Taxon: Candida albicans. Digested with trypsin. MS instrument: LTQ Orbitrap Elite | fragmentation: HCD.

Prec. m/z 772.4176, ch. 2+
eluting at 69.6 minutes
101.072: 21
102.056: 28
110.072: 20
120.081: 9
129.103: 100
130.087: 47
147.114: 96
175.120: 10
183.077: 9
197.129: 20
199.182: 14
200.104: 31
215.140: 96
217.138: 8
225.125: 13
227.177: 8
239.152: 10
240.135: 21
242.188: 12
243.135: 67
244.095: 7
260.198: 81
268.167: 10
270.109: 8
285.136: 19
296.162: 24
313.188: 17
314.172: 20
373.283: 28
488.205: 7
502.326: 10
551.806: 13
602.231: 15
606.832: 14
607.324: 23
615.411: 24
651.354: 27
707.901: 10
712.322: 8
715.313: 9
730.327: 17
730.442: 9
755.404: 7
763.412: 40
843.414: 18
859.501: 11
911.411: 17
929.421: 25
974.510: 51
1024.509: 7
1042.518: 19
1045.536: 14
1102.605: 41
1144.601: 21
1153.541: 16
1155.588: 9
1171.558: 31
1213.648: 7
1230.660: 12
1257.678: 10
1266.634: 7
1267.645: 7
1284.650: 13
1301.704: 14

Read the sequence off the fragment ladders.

Precursor neutral mass is 1542.821 Da (m/z 772.4176, charge state 2+).

y-ion ladder, read starting at the C-terminus, from H2O plus a proton (19.018):
y1 147.114: +128.096 = K
y2 260.198: +113.084 = L/I
y3 373.283: +113.085 = L/I
y4 502.326: +129.043 = E
y5 615.411: +113.085 = L/I
y6 730.442: +115.031 = D
y8 974.510: +244.068 = a gap that may be D + E (this step gives no order)
y9 1102.605: +128.095 = K
y10 1230.660: +128.055 = Q
y11 1301.704: +71.044 = A
Mass difference, last y ion to MH+: 242.12 = a gap that may be E + L/I, or K + N (this step gives no order)

Beginning at a proton (1.007), read the b ions from the N-terminus:
b2 243.135: +242.128 = a gap that may be E + L/I, or K + N (this step gives no order)
b3 314.172: +71.037 = A
b? 929.421: +615.249 = an open gap
b? 1042.518: +113.097 = L/I
b? 1171.558: +129.040 = E
b? 1284.650: +113.092 = L/I
(MH+ - H2O) less the final b ion: 241.17 = a gap that may be K + L/I (this step gives no order)

Result: <gap 242.128>AQK<gap 244.068>DLELLK, incomplete where a mass is shown. L is written for L/I.

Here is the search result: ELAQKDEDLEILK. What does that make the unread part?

242.128 Da is EL, whose residues add up to 242.127.
244.068 Da is DE, whose residues add up to 244.070.
The whole peptide comes to 1542.814 Da, against 1542.821 measured.

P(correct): 99%
What each peak is: 129.103 [y1-H2O], 147.114 [y1], 215.140 [a2], 260.198 [y2], 243.135 [b2], 974.510 [y8], 130.087 [y1-NH3], 1102.605 [y9], 763.412 [parent-H2O^2], 1171.558 [b10], 200.104 [internal AQ], 102.056 [a1], 373.283 [y3], 651.354 [y11^2], 929.421 [b8], 615.411 [y5], 296.162 [b3-H2O], 607.324 [y10-NH3^2], 101.072 [immonium Q], 314.172 [b3], 1042.518 [b9], 313.188 [internal LAQ], 911.411 [b8-H2O], 1153.541 [b10-H2O], 606.832 [y10-H2O^2], 199.182 [internal IL-CO], 1301.704 [y11], 1284.650 [b11], 551.806 [y9^2], 225.125 [b2-H2O], 242.188 [y2-H2O], 1230.660 [y10], 502.326 [y4], 707.901 [y12^2], 730.442 [y6], 227.177 [internal IL], 1213.648 [y10-NH3], 1024.509 [b9-H2O], 1267.645 [b11-H2O 13C], 1266.634 [b11-H2O], 488.205 [internal KDED]